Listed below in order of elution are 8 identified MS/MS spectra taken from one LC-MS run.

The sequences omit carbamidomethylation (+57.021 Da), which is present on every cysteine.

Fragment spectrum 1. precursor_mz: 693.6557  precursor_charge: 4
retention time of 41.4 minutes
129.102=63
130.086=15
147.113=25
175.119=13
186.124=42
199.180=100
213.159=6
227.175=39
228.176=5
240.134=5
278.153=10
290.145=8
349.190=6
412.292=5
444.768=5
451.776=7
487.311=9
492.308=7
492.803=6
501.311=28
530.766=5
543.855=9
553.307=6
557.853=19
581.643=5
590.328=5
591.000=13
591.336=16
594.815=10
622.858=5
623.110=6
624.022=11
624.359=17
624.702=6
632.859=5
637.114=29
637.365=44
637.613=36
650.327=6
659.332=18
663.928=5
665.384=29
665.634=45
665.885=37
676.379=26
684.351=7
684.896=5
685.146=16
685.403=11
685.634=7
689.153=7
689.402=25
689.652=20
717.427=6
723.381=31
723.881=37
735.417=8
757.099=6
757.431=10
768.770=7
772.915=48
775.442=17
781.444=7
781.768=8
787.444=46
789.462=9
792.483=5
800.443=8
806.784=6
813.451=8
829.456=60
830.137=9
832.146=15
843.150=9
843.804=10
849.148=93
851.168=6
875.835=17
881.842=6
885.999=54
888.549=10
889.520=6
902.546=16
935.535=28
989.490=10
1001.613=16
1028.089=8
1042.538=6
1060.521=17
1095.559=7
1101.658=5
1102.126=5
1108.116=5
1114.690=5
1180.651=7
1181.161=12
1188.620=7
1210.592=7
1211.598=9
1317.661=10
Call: LLGKGTFGKVILVKEKATGRYYAMK
Confidence: secure, 99%
Annotated peaks:
y1-H2O	129.10
y1-NH3	130.09
y1	147.11
GK internal	186.12
a2	199.18
VI internal	213.16
b2	227.18
y2	278.15
y3	349.19
b4	412.29
b9^2	451.78
b10-H2O^2	492.31
b10^2	501.31
y9^2	530.77
y14^3	553.31
b11^2	557.85
y15^3	591.00
y15^3 M+1	591.34
y10^2	594.82
y22^4	622.86
y22^4 M+1	623.11
y16^3	624.02
y16^3 M+1	624.36
y23^4	637.11
y23^4 M+1	637.37
y23^4 M+2	637.61
y11-H2O^2	650.33
y11^2	659.33
b13^2	663.93
y24^4	665.38
y24^4 M+1	665.63
y24^4 M+2	665.89
precursor-H2O^4	689.15
precursor-NH3^4	689.40
precursor-NH3^4 M+1	689.65
b7	717.43
y12^2	723.38
y12^2 M+1	723.88
b8-NH3	757.43
y13^2	772.92
y21^3	787.44
y14^2	829.46
y22^3	830.14
b23^3	832.15
y23^3	849.15
b24^3	875.84
y15^2	886.00
b9	902.55
y16^2	935.54
y8	989.49
b10	1001.61
y18^2	1028.09
y9	1060.52
b11	1114.69
y21^2	1180.65
y21^2 M+1	1181.16
y10	1188.62
y11	1317.66

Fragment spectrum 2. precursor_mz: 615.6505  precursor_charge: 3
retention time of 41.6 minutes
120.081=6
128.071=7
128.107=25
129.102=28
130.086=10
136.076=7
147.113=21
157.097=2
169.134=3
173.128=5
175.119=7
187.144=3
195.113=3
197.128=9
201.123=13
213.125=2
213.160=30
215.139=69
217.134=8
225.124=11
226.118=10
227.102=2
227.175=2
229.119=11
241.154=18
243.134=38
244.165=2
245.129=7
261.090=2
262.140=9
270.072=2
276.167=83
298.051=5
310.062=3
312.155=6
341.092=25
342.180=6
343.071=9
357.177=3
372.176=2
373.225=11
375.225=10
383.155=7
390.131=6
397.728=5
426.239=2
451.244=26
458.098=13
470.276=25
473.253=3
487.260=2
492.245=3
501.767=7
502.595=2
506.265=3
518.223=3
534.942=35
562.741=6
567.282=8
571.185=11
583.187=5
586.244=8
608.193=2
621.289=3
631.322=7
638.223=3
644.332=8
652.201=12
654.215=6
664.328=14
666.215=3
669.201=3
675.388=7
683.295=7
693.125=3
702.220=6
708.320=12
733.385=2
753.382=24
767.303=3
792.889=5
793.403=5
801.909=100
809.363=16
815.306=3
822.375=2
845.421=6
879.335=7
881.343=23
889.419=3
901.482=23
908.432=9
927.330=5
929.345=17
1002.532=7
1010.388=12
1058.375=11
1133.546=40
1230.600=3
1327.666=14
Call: (ac)-LSPPFKPQVTSETDTR
Confidence: secure, 99%
Annotated peaks:
immonium F	120.08
a1	128.11
VT-CO internal	173.13
y1	175.12
PP internal	195.11
VT internal	201.12
a2	215.14
PF-CO internal	217.13
b2-H2O	225.12
PQ internal	226.12
b2	243.13
PF internal	245.13
y2	276.17
PPF internal	342.18
PFK internal	373.23
PPFK internal	470.28
y4	492.25
y13^3	502.60
y14^3	534.94
y10^2	567.28
y5	621.29
y11^2	631.32
y6	708.32
y13^2	753.38
y14-NH3^2	793.40
y14^2	801.91
y7	809.36
y15^2	845.42
y8	908.43
y10	1133.55

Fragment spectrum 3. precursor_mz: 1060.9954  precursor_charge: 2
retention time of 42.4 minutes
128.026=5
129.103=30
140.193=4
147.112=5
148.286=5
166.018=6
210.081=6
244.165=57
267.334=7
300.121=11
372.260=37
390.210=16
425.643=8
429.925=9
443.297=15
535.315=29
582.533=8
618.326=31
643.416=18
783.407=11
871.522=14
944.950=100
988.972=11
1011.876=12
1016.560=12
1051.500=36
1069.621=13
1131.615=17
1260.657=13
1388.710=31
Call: SGSPSDNSGAEEMEVSLAKPK selected as M+1
Confidence: probable, 90%
Annotated peaks:
y1-H2O	129.10
y1	147.11
y2	244.17
PSD internal	300.12
y3	372.26
y4	443.30
y6	643.42
y8	871.52
y18^2	944.95
precursor-H2O^2	1051.50
y10	1131.62
y11	1260.66
y13	1388.71

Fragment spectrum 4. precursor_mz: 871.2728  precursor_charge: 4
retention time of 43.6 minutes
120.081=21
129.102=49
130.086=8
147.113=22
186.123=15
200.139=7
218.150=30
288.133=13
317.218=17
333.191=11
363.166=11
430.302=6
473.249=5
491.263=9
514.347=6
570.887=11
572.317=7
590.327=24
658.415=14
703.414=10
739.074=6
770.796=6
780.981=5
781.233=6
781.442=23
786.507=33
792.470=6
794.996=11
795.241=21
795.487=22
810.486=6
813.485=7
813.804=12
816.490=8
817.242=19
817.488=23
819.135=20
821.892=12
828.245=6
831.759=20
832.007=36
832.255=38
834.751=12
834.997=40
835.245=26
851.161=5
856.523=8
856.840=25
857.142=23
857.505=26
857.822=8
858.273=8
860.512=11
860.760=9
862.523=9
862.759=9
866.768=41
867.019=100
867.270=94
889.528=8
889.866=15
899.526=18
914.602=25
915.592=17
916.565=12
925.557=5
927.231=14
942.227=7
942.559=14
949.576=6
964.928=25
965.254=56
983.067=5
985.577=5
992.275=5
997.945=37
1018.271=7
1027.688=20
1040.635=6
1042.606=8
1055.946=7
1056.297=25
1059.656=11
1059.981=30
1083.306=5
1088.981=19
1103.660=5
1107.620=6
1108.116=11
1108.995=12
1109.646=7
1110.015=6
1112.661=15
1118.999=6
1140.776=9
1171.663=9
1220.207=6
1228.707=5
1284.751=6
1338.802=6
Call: GTFGKVILVKEKATGRYYAMKILKKEVIVAK
Confidence: secure, 99%
Annotated peaks:
immonium F	120.08
y1-H2O	129.10
y1-NH3	130.09
y1	147.11
GK internal	186.12
y2-H2O	200.14
y2	218.15
b3-H2O	288.13
y3	317.22
FGK internal	333.19
b4	363.17
y4	430.30
b5-H2O	473.25
b5	491.26
y9^2	514.35
y10^2	570.89
b6-H2O	572.32
b6	590.33
y6	658.42
b7	703.41
y20^3	770.80
b21^3	781.44
y7	786.51
y21^3	813.80
b8	816.49
b22^3	819.14
y29^4	831.76
y29^4 M+1	832.01
y29^4 M+2	832.26
b16-NH3^2	835.00
y22^3	856.52
b23^3	856.84
precursor-H2O^4	866.77
precursor-NH3^4	867.02
precursor-NH3^4 M+1	867.27
y23^3	889.53
y23^3 M+1	889.87
b24^3	899.53
y8	914.60
y24^3	927.23
b25^3	942.23
b25^3 M+1	942.56
y25^3	964.93
y25^3 M+1	965.25
y26^3	997.95
b27^3	1018.27
y9	1027.69
y27^3	1040.64
b28^3	1055.95
y28^3	1059.66
b29^3	1088.98
b20^2	1107.62
b20^2 M+1	1108.12
b30^3	1112.66
y10	1140.78
b21^2	1171.66
y21^2	1220.21
b23^2	1284.75

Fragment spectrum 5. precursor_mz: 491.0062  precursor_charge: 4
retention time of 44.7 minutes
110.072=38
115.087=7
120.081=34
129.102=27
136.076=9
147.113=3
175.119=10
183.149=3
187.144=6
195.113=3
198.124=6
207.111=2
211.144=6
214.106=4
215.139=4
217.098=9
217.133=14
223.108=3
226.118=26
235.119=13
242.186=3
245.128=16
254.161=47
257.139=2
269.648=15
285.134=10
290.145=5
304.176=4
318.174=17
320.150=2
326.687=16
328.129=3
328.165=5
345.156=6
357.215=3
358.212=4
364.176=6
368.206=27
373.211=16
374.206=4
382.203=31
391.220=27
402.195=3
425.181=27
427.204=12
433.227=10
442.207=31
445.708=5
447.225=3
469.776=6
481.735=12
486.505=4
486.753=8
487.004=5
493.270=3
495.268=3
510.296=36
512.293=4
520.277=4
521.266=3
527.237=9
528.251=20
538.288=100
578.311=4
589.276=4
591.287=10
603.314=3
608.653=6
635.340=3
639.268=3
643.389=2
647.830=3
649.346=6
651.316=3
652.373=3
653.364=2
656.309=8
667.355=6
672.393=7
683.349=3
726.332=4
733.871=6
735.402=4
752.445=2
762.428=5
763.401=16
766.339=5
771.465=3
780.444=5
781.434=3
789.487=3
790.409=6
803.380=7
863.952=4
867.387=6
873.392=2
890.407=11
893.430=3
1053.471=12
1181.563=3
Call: HPFLTALKYSFQTHDR
Confidence: secure, 99%
Annotated peaks:
immonium H	110.07
immonium F	120.08
immonium Y	136.08
y1	175.12
y3^2	214.11
b2	235.12
y2	290.15
y5-NH3^2	320.15
PFL internal	358.21
b3-H2O	364.18
y6^2	402.20
y3	427.20
y7^2	445.71
precursor-H2O^4	486.51
precursor-NH3^4	486.75
precursor-NH3^4 M+1	487.00
b4	495.27
y8^2	527.24
y4	528.25
b5-H2O	578.31
y9^2	591.29
y15^3	608.65
y10^2	647.83
b6-H2O	649.35
y5	656.31
b6	667.36
y11^2	683.35
y12^2	733.87
a7	752.45
b7-H2O	762.43
b7	780.44
y13^2	790.41
y6	803.38
y14^2	863.95
y7-NH3	873.39
y7	890.41
y8	1053.47
y9	1181.56

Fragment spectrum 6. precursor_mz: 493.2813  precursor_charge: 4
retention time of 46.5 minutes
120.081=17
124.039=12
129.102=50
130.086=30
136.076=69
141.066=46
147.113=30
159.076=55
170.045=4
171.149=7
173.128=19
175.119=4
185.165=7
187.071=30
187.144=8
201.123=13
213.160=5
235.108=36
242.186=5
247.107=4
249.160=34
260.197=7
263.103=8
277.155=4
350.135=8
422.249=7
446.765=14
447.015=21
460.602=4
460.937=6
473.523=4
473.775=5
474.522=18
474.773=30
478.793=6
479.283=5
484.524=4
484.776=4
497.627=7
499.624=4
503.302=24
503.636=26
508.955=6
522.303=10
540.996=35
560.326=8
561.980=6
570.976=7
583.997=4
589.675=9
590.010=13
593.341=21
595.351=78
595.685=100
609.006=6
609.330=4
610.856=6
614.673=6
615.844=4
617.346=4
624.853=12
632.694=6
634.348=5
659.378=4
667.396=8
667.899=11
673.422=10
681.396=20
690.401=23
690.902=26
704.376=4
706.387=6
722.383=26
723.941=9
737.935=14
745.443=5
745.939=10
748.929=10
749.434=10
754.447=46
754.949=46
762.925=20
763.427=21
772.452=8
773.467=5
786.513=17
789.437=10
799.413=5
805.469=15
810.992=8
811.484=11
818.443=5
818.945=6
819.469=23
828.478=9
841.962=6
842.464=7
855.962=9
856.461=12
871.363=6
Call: GEYIKTWRPRYFLLK
Confidence: secure, 99%
Annotated peaks:
immonium F	120.08
y1-H2O	129.10
y1-NH3	130.09
immonium Y	136.08
y1	147.11
a2	159.08
b2	187.07
y3^2	187.14
y2-H2O	242.19
y2	260.20
b3	350.14
y13^4	446.77
y13^4 M+1	447.02
y10^3	460.60
y10^3 M+1	460.94
y11^3	503.30
y11^3 M+1	503.64
y12^3	541.00
b13^3	570.98
y13^3	595.35
y13^3 M+1	595.69
y10-H2O^2	681.40
y10^2	690.40
y10^2 M+1	690.90
y11-H2O^2	745.44
y11-NH3^2	745.94
y11^2	754.45
y11^2 M+1	754.95
b12^2	799.41
y12^2	810.99
b13^2	855.96
b13^2 M+1	856.46

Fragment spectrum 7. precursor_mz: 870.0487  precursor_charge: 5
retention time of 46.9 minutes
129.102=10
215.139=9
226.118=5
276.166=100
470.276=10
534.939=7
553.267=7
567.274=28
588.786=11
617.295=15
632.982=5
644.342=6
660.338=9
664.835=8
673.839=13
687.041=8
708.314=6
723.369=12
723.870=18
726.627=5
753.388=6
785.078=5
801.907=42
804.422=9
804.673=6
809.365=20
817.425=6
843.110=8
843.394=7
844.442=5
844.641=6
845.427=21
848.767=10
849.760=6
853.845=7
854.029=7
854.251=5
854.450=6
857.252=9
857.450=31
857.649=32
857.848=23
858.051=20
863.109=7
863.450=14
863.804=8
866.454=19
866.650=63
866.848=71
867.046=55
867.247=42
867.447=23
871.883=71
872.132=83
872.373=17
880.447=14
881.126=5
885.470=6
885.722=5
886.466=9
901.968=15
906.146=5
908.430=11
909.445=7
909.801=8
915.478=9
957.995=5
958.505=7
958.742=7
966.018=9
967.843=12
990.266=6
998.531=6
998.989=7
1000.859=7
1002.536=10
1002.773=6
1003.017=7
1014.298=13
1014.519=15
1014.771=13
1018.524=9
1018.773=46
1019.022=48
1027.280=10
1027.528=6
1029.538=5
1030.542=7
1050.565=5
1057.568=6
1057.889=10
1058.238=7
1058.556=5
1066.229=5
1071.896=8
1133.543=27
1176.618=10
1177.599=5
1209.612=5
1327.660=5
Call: EIM(ox)QHRFFAGIVWQHVYEKKLSPPFKPQVTSETDTR
Confidence: secure, 99%
Annotated peaks:
a2	215.14
y2	276.17
PPFK internal	470.28
y14^3	534.94
b8^2	553.27
y10^2	567.27
b9^2	588.79
b10^2	617.30
b15^3	632.98
y17^3	644.34
b11-H2O^2	664.84
b11^2	673.84
y18^3	687.04
y6	708.31
b12^2	723.37
b12^2 M+1	723.87
y13^2	753.39
y14^2	801.91
y7	809.37
y21^3	817.43
y15^2	845.43
b20^3	848.77
precursor-CH4SO^5	857.25
precursor-CH4SO^5 M+1	857.45
precursor-CH4SO^5 M+2	857.65
precursor-CH4SO^5 M+3	857.85
y22^3	863.11
y22^3 M+1	863.45
precursor-H2O^5	866.45
precursor-NH3^5	866.65
precursor-NH3^5 M+1	866.85
precursor-NH3^5 M+2	867.05
precursor-NH3^5 M+3	867.25
b14^2	880.45
b21^3	886.47
y16^2	901.97
y8	908.43
b22^3	915.48
y17^2	966.02
y24^3	967.84
y25^3	1000.86
y27^3	1057.57
b26^3	1071.90
y10	1133.54

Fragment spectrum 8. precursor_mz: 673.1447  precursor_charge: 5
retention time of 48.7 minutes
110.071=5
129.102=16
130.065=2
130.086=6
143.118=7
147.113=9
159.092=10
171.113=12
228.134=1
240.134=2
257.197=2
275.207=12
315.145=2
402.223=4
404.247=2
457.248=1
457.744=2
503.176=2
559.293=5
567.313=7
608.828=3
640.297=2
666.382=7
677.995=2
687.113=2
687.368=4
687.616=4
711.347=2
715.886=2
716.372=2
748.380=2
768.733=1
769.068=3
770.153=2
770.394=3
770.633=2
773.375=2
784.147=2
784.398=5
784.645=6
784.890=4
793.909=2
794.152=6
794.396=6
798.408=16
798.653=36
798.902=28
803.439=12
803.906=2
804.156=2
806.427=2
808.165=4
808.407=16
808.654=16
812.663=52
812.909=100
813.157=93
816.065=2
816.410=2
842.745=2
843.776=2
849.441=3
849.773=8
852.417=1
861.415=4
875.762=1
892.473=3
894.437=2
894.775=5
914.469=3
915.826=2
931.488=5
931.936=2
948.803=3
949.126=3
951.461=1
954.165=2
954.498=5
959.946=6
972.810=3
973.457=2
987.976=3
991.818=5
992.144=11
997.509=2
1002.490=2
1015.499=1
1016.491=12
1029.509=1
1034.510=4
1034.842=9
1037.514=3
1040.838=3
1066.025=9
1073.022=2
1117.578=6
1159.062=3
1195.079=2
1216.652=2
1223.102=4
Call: LGGGSEDAKEIMQHRFFAGIVWQHVYEKK selected as M+1
Confidence: probable, 90%
Annotated peaks:
immonium H	110.07
y1-H2O	129.10
y1-NH3	130.09
a2	143.12
y1	147.11
immonium W	159.09
b2	171.11
b3	228.13
y2-H2O	257.20
y2	275.21
y6^2	402.22
y3	404.25
y7-H2O^2	457.25
y7-NH3^2	457.74
y8^2	559.29
y4	567.31
y9^2	608.83
y5	666.38
b19^3	678.00
y18^3	768.73
y18^3 M+1	769.07
y6	803.44
y19^3	806.43
y20^3	849.44
y20^3 M+1	849.77
y7-NH3	914.47
y22^3	915.83
y23^3	954.17
y23^3 M+1	954.50
b18^2	987.98
b19^2	1016.49
b27^3	1029.51
b20^2	1073.02
y8	1117.58
y9	1216.65

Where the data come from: Species: Homo sapiens. Protein digestion was performed with trypsin. Fragmentation method: HCD.